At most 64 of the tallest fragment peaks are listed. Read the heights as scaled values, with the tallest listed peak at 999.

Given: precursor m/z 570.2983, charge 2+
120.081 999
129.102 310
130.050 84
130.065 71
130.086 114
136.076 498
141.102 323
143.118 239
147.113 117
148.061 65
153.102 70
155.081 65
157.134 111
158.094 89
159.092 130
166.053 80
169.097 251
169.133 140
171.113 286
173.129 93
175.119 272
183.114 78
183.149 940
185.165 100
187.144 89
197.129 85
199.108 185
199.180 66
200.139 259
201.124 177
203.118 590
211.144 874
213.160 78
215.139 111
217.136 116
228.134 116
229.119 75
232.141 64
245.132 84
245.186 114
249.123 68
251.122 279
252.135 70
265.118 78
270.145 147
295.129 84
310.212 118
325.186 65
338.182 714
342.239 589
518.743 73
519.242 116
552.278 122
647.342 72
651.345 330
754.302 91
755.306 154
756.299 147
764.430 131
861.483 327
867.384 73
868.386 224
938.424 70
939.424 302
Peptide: FMPLVVDYR (99%)
Elemental formula: C54H82N12O13S
Precursor mass error: -2.2 ppm
Matched intensity: 30%
Source protein: Polyribonucleotide nucleotidyltransferase 1, mitochondrial (Pnpt1, Q8K1R3)
Protein's organism: Mus musculus
Neutral mass: 1138.582 Da
Cleavage: one end was not made by the enzyme
Residues the ladder does not order: F1-M2, V6-D7
Marked peaks:
mz,ion
175.119,y1
338.182,y2
552.278,y4
651.345,y5
764.430,y6
861.483,y7
158.094,y1-17
251.122,a2
310.212,PLV internal
120.081,F immonium
136.076,Y immonium

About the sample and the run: Sample organism: Mus musculus. The study examines how loss of complex I subunit NDUFS4, in a mouse model of Leigh syndrome, affects complex I structure, assembly and function. This dataset gives label-free relative quantification of proteins in kidney mitochondrial membranes from wild-type and ndufs4 knockout littermates, with repeated injections of one sample per genotype. The sample: material: kidney mitochondrial membranes; genotype: Ndufs4 knockout (-/-); health: Leigh syndrome model; time: age 4-5 weeks. The proteins were cleaved with trypsin. Which instrument and fragmentation? Q Exactive HF and HCD.